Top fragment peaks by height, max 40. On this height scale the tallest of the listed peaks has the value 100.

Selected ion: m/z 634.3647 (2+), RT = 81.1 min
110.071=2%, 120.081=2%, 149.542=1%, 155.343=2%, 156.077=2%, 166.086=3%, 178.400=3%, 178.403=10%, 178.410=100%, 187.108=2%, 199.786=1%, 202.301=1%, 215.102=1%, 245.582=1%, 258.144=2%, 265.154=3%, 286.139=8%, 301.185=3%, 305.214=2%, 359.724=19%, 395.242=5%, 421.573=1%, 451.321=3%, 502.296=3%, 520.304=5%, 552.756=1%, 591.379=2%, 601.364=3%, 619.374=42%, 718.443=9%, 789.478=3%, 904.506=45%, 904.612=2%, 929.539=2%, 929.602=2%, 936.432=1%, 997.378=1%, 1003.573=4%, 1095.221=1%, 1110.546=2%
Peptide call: (tmtpro)-AGSVVADVVF (prob. 99%)
Molecular formula: C52[13C]7H95N11[15N]2O17
Error: +0.3 ppm
Bond coverage: 7 of 9
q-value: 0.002
Protein's organism: Homo sapiens
Specificity: one end was not made by the enzyme
Matched peaks: imm. F = 120.08 | y1+ = 166.09 | y2+ = 265.15 | int VAD = 286.14 | intact tag = 305.21 | b3-H2O+ = 502.30 | b3+ = 520.30 | a4+ = 591.38 | b4-H2O+ = 601.36 | b4+ = 619.37 | b5+ = 718.44 | b6+ = 789.48 | b7+ = 904.51 | b8+ = 1003.57

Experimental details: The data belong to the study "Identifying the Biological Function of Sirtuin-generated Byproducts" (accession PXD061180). The sample material stems from Homo sapiens. Conditions of this sample: strain: HCT116; material: cell lysate; extract: soluble fraction after 48-58 °C heat gradient; multiplexed treatments: water control, O-acetyl-ADP-ribose, ADP-ribose, nicotinamide, NAD, AMP (1 mM each). Proteins were proteolysed with trypsin. The measurements used Orbitrap Fusion Lumos as the mass spectrometer and HCD for fragmentation.